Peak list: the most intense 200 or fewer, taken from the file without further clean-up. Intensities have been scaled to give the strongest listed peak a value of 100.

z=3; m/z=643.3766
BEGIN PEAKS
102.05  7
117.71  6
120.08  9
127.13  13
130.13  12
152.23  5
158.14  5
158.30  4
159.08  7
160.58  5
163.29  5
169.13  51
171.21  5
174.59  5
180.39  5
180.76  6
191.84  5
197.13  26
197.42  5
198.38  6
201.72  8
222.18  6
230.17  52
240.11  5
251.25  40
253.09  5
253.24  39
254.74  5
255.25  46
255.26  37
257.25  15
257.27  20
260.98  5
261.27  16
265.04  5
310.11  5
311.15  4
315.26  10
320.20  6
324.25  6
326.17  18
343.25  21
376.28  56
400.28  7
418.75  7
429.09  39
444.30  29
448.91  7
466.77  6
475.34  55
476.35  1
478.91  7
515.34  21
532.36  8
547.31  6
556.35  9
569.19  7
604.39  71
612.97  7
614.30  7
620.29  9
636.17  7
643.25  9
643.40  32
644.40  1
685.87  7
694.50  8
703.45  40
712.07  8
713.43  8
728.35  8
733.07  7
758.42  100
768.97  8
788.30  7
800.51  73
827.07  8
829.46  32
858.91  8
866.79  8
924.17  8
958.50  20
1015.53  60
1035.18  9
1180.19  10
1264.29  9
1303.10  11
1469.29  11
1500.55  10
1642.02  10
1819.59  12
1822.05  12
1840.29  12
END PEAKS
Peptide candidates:
  [TMT6plex]-ITAQDAEGLPVEVK[TMT6plex] - 0.99
Molecular formula: C80[13C]8H148N18[15N]2O27; Calculated mass: 1927.1032 Da; Share of listed intensity explained: 51%; Backbone bonds with an ion: 12 of 13; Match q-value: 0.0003; Taxon: Cyprinodon variegatus; Measured neutral mass: 1927.108 Da
What each peak is: 376.28 [y1] | 475.34 [y2] | 604.39 [y3] | 703.45 [y4] | 800.51 [y5] | 343.25 [b1] | 444.30 [b2] | 515.34 [b3] | 758.42 [b5] | 829.46 [b6] | 958.50 [b7] | 1015.53 [b8] | 315.26 [a1] | 169.13 [int(PV-CO)] | 197.13 [int(PV)] | 326.17 [int(PVE)] | 102.05 [immonium E] | 230.17 [intact tag] | 127.13 [reporter] | 130.13 [reporter] | 476.35 [y2 iso1]

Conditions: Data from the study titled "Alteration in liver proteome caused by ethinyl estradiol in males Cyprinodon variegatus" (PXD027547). Species: Cyprinodon variegatus. Conditions of this sample: run type: fraction series; material: liver; sex: male; TMT mix: 5 ethinyl estradiol 100 ng/L pools and 5 solvent control (DMSO) pools; time: 7 days exposure. Cleaved with trypsin. What were the spectra measured on? LTQ Orbitrap Elite.